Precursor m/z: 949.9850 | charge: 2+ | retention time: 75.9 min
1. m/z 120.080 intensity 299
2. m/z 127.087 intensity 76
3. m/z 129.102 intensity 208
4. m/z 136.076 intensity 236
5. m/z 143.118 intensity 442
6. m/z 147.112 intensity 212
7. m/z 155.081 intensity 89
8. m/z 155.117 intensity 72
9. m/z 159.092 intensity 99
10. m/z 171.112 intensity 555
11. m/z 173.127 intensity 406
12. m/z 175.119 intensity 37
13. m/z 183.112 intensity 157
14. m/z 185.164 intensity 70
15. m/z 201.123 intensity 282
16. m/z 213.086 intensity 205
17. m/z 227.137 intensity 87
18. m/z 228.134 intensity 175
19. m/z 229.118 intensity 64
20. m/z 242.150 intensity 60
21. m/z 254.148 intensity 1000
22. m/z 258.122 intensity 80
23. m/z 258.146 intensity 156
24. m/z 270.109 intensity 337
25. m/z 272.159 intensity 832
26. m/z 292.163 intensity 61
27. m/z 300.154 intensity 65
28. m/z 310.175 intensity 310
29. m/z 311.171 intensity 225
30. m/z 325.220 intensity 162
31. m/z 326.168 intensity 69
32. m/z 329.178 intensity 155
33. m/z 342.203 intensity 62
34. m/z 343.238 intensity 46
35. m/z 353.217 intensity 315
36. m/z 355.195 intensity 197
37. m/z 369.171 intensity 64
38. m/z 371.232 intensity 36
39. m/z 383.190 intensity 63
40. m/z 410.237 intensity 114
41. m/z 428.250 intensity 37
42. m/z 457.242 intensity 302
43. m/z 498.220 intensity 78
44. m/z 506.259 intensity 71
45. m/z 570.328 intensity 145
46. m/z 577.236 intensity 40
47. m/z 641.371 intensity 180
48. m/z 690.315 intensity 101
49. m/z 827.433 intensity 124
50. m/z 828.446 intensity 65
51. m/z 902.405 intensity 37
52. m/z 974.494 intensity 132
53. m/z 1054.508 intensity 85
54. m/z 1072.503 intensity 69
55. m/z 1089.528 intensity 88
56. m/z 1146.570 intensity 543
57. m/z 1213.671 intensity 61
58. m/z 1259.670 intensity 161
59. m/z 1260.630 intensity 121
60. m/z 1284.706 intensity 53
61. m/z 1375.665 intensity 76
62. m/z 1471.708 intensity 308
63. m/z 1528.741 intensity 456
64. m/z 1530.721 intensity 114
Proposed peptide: AVTVGPDIGDFWALFYK, high, 99%
PTMs: none
Molecular formula: C93H131N19O24
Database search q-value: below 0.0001
Measured neutral mass: 1897.955 Da
Fragment matches:
b3-H2O 254.148
b3 272.159
b2 171.112
y9 1146.570
y13 1528.741
a2 143.118
internal VT-CO 173.127
internal GPD 270.109
b4-H2O 353.217
y2 310.175
y12 1471.708
y3 457.242
F immonium 120.080
internal VT 201.123
Y immonium 136.076
y1 147.112
y1-H2O 129.102
internal PD 213.086
internal TVGP 355.195
y5 641.371
y10 1259.670
internal VT-H2O 183.112
internal TVG 258.146
y4 570.328
y7 974.494
y6 827.433
b5-H2O 410.237
W immonium 159.092
internal GP 155.081
y8 1089.528
b11-H2O 1054.508
internal WA 258.122
internal PDIGD 498.220
internal GP-CO 127.087
internal PDI 326.168
y8-NH3 1072.503
internal DI 229.118
internal GPDI 383.190
y2-H2O 292.163
b5 428.250
b4 371.232

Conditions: Sampled organism(s): Arabidopsis thaliana. Experimental condition: strain: Col-0; material: seedling nuclei; time: 15-day-old seedlings; medium: MS medium with 1% sucrose; extract: nuclear protein extract. Digestion was done with trypsin. Tandem mass spectra were obtained on Q Exactive Plus.